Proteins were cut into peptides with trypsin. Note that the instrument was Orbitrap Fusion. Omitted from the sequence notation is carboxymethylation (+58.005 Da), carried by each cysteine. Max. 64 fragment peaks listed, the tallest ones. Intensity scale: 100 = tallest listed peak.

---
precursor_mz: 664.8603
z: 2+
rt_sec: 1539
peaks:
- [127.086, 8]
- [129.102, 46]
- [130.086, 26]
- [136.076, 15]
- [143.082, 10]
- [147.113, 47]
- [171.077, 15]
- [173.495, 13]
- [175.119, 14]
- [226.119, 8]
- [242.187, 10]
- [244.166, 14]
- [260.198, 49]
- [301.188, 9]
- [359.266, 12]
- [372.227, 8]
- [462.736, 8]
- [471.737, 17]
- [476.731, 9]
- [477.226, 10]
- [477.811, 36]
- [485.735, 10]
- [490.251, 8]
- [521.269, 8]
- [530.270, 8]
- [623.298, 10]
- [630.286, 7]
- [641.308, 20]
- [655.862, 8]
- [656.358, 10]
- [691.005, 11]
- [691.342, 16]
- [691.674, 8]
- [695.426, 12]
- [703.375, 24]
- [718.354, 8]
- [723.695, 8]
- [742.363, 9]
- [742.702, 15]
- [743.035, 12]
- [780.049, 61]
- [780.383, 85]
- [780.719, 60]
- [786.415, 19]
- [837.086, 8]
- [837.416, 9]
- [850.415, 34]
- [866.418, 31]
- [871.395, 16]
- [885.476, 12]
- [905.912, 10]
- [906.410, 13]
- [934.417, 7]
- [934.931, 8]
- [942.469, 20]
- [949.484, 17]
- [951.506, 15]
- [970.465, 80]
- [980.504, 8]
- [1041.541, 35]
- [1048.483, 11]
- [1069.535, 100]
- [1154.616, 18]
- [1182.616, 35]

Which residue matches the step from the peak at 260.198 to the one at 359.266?
That is a gap of 99.068, so it matches valine (V) (residue mass 99.068).

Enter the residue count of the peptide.
A total of 13 residues.

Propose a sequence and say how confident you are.
SGDDVRGPSVVLK - firm, 99%

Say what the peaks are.
| m/z | ion |
|---|---|
| 147.113 | y1 |
| 260.198 | y2 |
| 359.266 | y3 |
| 477.811 | y9++ |
| 630.286 | b6 |
| 871.395 | b9 |
| 970.465 | b10 |
| 485.735 | b10++ |
| 1069.535 | b11 |
| 1182.616 | b12 |
| 129.102 | y1-H2O |
| 130.086 | y1-NH3 |
| 242.187 | y2-H2O |
| 476.731 | b10-H2O++ |
| 477.226 | b10-NH3++ |
| 942.469 | a10 |
| 1041.541 | a11 |
| 1154.616 | a12 |
| 655.862 | prec-H2O++ |
| 656.358 | prec-NH3++ |